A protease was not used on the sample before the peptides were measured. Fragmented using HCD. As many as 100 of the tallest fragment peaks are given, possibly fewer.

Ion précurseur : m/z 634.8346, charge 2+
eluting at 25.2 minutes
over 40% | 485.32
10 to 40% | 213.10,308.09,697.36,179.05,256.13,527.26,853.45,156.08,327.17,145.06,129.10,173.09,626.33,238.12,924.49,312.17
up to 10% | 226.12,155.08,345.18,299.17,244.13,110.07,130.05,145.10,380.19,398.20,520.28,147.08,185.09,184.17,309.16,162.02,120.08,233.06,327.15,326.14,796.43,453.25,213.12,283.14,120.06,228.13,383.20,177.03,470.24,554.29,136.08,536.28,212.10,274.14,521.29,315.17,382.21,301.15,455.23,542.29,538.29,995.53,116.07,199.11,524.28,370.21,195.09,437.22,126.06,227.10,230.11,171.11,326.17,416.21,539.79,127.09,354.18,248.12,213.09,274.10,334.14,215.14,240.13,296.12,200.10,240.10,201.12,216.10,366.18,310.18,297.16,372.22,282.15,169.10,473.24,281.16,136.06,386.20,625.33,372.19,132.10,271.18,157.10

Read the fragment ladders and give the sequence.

The precursor m/z of 634.8346 at charge 2+ translates to a neutral mass of 1267.655 Da.

The y-ion series, read from the C-terminus, with a start of 19.018 (water plus a proton):
y1 156.08: +137.06 = H
y2 213.10: +57.02 = G
y3 312.17: +99.07 = V
y4 383.20: +71.03 = A
y5 470.24: +87.04 = S
y6 527.26: +57.02 = G
y7 626.33: +99.07 = V
y8 697.36: +71.03 = A
y9 796.43: +99.07 = V
y10 853.45: +57.02 = G
y11 924.49: +71.04 = A
y12 995.53: +71.04 = A
Subtracting the last y ion from MH+: 273.13 = a gap (residues unknown)

The b series goes from the N-terminus, and its starting value is a proton (1.007):
b2 173.09: +172.08 = possibly A + T
b3 274.14: +101.05 = T
b4 345.18: +71.04 = A
b5 416.21: +71.03 = A
b6 473.24: +57.03 = G

Together the steps give {172.08}TAAGVAVGSAVGH, with each open stretch written as its mass.

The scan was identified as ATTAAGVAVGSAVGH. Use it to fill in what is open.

AT accounts for the 172.08 gap (calc. 172.085).
Calculated mass 1267.652 Da; observed 1267.655 Da.

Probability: 99%
Peak identities:
- 213.10: y2
- 697.36: y8
- 256.13: b3-18
- 527.26: y6
- 853.45: y10
- 156.08: y1
- 327.17: b4-18
- 173.09: b2
- 626.33: y7
- 924.49: y11
- 312.17: y3
- 226.12: int(TAA-18)
- 155.08: b2-18
- 345.18: b4
- 299.17: int(AAGV)
- 244.13: int(TAA)
- 110.07: imm. H
- 145.10: a2
- 398.20: b5-18
- 796.43: y9
- 228.13: int(AGV)
- 383.20: y4
- 470.24: y5
- 554.29: b7-18
- 274.14: b3
- 315.17: int(AVGS)
- 301.15: int(TAAG)
- 455.23: b6-18
- 995.53: y12
- 195.09: y2-18
- 416.21: b5
- 539.79: y13-18^2
- 200.10: int(AAG)
- 216.10: int(GSA)
- 473.24: b6
- 625.33: b8-18